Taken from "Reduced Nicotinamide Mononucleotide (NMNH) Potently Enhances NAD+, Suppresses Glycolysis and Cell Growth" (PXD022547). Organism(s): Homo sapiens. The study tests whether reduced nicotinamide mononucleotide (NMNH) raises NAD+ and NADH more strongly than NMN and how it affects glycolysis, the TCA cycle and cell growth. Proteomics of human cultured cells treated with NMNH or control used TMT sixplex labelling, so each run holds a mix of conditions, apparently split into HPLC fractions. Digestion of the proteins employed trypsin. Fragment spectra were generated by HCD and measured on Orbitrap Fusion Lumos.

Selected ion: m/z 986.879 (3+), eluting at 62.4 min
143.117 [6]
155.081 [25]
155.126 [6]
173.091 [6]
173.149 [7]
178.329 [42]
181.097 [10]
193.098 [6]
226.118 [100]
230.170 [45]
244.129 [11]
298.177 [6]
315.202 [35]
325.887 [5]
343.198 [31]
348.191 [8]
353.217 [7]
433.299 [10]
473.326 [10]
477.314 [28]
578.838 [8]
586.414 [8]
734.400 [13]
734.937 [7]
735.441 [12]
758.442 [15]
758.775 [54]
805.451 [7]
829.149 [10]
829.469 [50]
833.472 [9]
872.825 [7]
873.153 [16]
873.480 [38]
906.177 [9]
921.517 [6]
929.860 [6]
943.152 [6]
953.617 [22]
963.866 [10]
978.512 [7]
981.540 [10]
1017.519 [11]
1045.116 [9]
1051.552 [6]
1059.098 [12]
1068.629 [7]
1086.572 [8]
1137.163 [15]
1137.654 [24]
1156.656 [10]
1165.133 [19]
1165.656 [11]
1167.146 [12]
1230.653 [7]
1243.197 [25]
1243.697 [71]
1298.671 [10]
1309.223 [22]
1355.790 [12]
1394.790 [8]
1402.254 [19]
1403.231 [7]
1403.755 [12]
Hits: {"ATAVMPDGQFK(tmt)DISLSDYK(tmt)GK(tmt)": "99%"}
Chemical formula: C124[13C]12H219N28[15N]3O39S
Matched intensity: 45%
Cleavages seen: 10 of 20
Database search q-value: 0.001
Source protein: Peroxiredoxin-1 (PRDX1, Q06830)
Position in protein: 17-37
Protein's organism: Homo sapiens
Identified fragments:
143.117 [6] = n/a
155.081 [25] = b2-H2O
155.126 [6] = n/a
173.091 [6] = b2
173.149 [7] = n/a
178.329 [42] = n/a
181.097 [10] = n/a
193.098 [6] = n/a
226.118 [100] = b3-H2O
230.170 [45] = cleaved tag
244.129 [11] = b3
298.177 [6] = n/a
315.202 [35] = a4
325.887 [5] = n/a
343.198 [31] = b4
348.191 [8] = n/a
353.217 [7] = n/a
433.299 [10] = y2
473.326 [10] = n/a
477.314 [28] = y4^2+
578.838 [8] = n/a
586.414 [8] = n/a
734.400 [13] = n/a
734.937 [7] = y9^2+
735.441 [12] = y9^2+ isotope
758.442 [15] = n/a
758.775 [54] = n/a
805.451 [7] = n/a
829.149 [10] = n/a
829.469 [50] = n/a
833.472 [9] = n/a
872.825 [7] = n/a
873.153 [16] = n/a
873.480 [38] = n/a
906.177 [9] = n/a
921.517 [6] = n/a
929.860 [6] = n/a
943.152 [6] = n/a
953.617 [22] = y4
963.866 [10] = n/a
978.512 [7] = n/a
981.540 [10] = n/a
1017.519 [11] = n/a
1045.116 [9] = n/a
1051.552 [6] = n/a
1059.098 [12] = n/a
1068.629 [7] = y5
1086.572 [8] = n/a
1137.163 [15] = y14^2+
1137.654 [24] = y6-H2O
1156.656 [10] = n/a
1165.133 [19] = n/a
1165.656 [11] = n/a
1167.146 [12] = n/a
1230.653 [7] = n/a
1243.197 [25] = y16^2+
1243.697 [71] = y16^2+ isotope
1298.671 [10] = n/a
1309.223 [22] = n/a
1355.790 [12] = y8
1394.790 [8] = n/a
1402.254 [19] = n/a
1403.231 [7] = n/a
1403.755 [12] = n/a